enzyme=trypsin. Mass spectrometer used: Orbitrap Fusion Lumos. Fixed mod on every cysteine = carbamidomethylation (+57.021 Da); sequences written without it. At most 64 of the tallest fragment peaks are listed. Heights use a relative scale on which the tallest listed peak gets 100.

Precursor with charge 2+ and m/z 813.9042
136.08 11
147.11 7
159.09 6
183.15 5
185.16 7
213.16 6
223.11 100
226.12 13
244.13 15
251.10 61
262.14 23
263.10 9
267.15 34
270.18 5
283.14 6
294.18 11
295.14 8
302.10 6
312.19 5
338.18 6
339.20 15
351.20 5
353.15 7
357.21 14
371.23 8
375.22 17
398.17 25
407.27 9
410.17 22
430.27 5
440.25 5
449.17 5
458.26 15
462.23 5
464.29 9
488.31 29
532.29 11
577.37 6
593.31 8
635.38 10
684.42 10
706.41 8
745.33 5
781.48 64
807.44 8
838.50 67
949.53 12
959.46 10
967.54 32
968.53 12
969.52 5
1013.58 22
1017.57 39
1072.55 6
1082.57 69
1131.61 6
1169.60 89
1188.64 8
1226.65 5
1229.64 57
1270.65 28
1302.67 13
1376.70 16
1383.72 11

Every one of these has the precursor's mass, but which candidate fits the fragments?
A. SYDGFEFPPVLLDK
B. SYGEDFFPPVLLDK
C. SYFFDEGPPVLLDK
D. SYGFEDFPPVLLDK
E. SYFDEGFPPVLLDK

Pick C, SYFFDEGPPVLLDK.

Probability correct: 0.99
Fragment assignments:
m/z 223.11: a2+
m/z 1082.57: y10+
m/z 838.50: y8+
m/z 781.48: y7+
m/z 251.10: b2+
m/z 1229.64: y11+
m/z 267.15: FF-CO internal
m/z 967.54: y9+
m/z 488.31: y4+
m/z 398.17: b3+
m/z 262.14: y2+
m/z 410.17: FFD internal
m/z 375.22: y3+
m/z 1376.70: y12+
m/z 244.13: y2-H2O+
m/z 357.21: y3-H2O+
m/z 949.53: y9-H2O+
m/z 136.08: imm Y
m/z 294.18: PPV internal
m/z 684.42: y6+
m/z 635.38: PPVLLD internal
m/z 263.10: FD internal
m/z 407.27: PPVL internal
m/z 295.14: FF internal
m/z 147.11: y1+
m/z 185.16: VL-CO internal
m/z 213.16: VL internal
m/z 302.10: DEG internal
m/z 449.17: FDEG internal
m/z 351.20: GPPV internal